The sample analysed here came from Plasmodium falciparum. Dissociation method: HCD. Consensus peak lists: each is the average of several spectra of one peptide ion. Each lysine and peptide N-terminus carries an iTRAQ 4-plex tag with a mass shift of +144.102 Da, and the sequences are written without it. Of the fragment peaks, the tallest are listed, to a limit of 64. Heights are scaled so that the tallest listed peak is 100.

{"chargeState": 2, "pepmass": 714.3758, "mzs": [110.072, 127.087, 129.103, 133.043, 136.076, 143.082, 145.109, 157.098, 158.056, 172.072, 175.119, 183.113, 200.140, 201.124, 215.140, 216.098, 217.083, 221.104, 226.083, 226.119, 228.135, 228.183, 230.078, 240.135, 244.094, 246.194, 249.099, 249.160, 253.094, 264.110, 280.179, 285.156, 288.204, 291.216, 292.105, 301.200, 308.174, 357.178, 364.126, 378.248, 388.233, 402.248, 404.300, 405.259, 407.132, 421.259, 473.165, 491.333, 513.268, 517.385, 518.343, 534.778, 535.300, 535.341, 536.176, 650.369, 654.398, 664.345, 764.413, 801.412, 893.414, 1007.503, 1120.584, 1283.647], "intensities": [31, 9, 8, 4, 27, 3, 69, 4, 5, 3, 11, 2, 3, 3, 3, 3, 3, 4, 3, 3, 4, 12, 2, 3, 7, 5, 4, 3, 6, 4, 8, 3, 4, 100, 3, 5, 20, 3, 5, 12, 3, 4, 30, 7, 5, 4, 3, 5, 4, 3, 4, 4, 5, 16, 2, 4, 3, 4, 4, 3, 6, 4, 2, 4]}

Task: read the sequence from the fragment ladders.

At charge 2+, a precursor m/z of 714.3758 gives a neutral mass of 1426.737 Da.

Here is the y series, read from the C-terminus and starting from water plus a proton (19.018):
y1 291.216: +272.198 = K(+144.10)
y2 404.300: +113.084 = L/I
y3 535.341: +131.041 = M
y4 650.369: +115.028 = D
y5 764.413: +114.044 = N
y7 1007.503: +243.090 = maybe D + Q, or E + N, or G + W; order not shown
y8 1120.584: +113.081 = L/I
From the last y ion to the whole peptide (MH+): 307.16 = Y with the terminal +144.10

Reading the b ions from the N-terminus, with a proton (1.007) as the start:
b1 308.174: +307.167 = Y with the terminal +144.10
b2 421.259: +113.085 = L/I
b3 535.300: +114.041 = N
b4 664.345: +129.045 = E
b6 893.414: +229.069 = maybe D + N; order not shown
From the end of the b ladder to the whole peptide (MH+, less water): 516.32 = a stretch that the mass alone does not identify

The sequence assigned to this spectrum is YLNENDMLK, and its computed mass is 1426.737 Da. The masses do not tell L from I, so that choice is not read from the ladders.

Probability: 0.99
Annotated peaks:
| m/z | ion |
|---|---|
| 291.22 | y1 |
| 145.11 | cleaved tag |
| 404.30 | y2 |
| 136.08 | Imm-Y |
| 308.17 | b1 |
| 535.34 | y3 |
| 280.18 | a1 |
| 244.09 | int(NE) |
| 893.41 | b6 |
| 535.30 | b3 |
| 421.26 | b2 |
| 764.41 | y5 |
| 228.14 | int(LN) |
| 650.37 | y4 |
| 664.35 | b4 |
| 1007.50 | y7 |
| 226.08 | int(NE-H2O) |
| 357.18 | int(LNE) |
| 216.10 | int(NE-CO) |
| 473.17 | int(NEND) |
| 200.14 | int(LN-CO) |
| 1120.58 | y8 |
| 230.08 | int(ND) |